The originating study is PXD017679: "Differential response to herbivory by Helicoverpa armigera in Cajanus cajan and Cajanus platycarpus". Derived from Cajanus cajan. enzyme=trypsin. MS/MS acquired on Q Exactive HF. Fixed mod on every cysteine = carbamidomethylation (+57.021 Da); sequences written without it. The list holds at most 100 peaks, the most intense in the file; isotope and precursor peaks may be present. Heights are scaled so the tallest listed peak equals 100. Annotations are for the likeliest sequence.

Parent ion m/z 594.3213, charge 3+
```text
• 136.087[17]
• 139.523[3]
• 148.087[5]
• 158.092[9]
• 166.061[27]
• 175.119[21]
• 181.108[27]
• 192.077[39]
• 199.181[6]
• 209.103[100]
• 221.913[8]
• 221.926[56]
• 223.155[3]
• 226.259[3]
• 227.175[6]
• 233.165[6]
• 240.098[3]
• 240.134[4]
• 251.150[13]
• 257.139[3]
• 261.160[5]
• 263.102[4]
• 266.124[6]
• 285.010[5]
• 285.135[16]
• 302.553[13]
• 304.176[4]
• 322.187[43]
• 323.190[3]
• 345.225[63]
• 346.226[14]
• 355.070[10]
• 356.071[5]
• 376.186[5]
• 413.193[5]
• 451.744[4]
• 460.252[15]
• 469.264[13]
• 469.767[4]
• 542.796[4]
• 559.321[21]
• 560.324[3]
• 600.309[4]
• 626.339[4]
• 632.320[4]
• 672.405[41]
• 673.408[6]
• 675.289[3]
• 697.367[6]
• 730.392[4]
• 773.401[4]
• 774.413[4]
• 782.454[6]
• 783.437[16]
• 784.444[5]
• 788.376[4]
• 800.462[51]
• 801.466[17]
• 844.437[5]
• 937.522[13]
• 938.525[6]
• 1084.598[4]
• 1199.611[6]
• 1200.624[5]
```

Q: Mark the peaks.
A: 175.119 is y1 +R, 345.225 is y3 +GL, 460.252 is y4 +D, 559.321 is y5 +V, 672.405 is y6 +L, 800.462 is y7 +Q, 937.522 is y8 +H, 469.264 is y8 2+, 1084.598 is y9 +F, 542.796 is y9 2+, 1199.611 is y10 +D, 600.309 is y10 2+, 730.392 is y12 2+ +LF, 209.103 is b2 +AH, 322.187 is b3 +L, 697.367 is b6 +LFD, 844.437 is b7 +F, 158.092 is y1-NH3, 782.454 is y7-H2O, 783.437 is y7-NH3, 304.176 is b3-H2O, 181.108 is a2, 199.181 is internal LL-CO, 223.155 is internal HL-CO, 227.175 is internal LL, 233.165 is internal LF-CO, 251.150 is internal HL, 257.139 is internal FH-CO, 261.160 is internal LF, 263.102 is internal FD, 266.124 is internal HQ, 285.135 is internal FH, 376.186 is internal LFD, 413.193 is internal FHQ, 323.190 is b3 13C, 346.226 is y3 13C, 469.767 is y8 2+ 13C, 560.324 is y5 13C, 673.408 is y6 13C, 784.444 is y7-NH3 13C, 801.466 is y7 13C, 938.525 is y8 13C, 1200.624 is y10 13C

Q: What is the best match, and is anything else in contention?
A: AHLLFDFHQLVDGLR, 99%

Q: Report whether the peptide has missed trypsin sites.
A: No, none.

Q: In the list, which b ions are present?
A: b2, b3, b6 and b7.

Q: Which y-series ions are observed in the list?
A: y1, y3, y4, y5, y6, y7, y8, y9, y10 and y12.

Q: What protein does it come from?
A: Adenylosuccinate synthetase, chloroplastic (PURA, A0A151TU70), residues 164 to 178.